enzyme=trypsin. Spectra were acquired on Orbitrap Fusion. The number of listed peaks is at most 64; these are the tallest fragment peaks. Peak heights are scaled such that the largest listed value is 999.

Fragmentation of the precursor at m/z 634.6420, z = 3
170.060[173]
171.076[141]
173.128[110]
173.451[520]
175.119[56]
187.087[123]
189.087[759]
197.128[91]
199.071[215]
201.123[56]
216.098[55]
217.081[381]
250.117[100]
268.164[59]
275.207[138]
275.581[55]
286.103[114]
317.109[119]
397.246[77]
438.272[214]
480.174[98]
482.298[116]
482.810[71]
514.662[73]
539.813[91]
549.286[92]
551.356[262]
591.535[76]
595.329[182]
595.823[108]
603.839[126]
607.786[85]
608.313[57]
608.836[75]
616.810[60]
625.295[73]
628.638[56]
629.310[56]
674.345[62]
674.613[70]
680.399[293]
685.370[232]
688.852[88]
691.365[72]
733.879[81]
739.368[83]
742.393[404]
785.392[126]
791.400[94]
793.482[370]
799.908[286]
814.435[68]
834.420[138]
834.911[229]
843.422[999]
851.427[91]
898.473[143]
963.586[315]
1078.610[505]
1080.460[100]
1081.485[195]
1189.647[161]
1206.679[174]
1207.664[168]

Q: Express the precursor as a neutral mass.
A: Taking the proton mass 1.00728 off the m/z and then multiplying by 3 gives 1900.904 Da.

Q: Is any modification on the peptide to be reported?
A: The answer is no.

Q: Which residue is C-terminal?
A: K (lysine).

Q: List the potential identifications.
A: DTSDNYQDGLLELYKK - very high, 99%

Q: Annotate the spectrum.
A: y2 at 275.207, y3 at 438.272, y4 at 551.356, y5 at 680.399, y6 at 793.482, y6++ at 397.246, y8 at 963.586, y8++ at 482.298, y9 at 1078.610, y9++ at 539.813, y10 at 1206.679, y10++ at 603.839, y11++ at 685.370, y12++ at 742.393, y13++ at 799.908, y14++ at 843.422, b2 at 217.081, y10-NH3 at 1189.647, y10-NH3++ at 595.329, y12-NH3++ at 733.879, y13-NH3++ at 791.400, y14-H2O++ at 834.420, y14-NH3++ at 834.911, b2-H2O at 199.071, b3-H2O at 286.103, a2 at 189.087, precursor-H2O+++ at 628.638, int. SDN at 317.109, int. SDNY at 480.174

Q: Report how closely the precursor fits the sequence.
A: A theoretical m/z of 634.6424 puts the error at -0.7 ppm.

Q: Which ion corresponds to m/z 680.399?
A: The peak at m/z 680.399 comes from y5, that is, the last 5 residues (ELYKK), charge 1+.

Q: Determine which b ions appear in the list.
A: b2.

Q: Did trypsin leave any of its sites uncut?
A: The peptide has 1, after K15.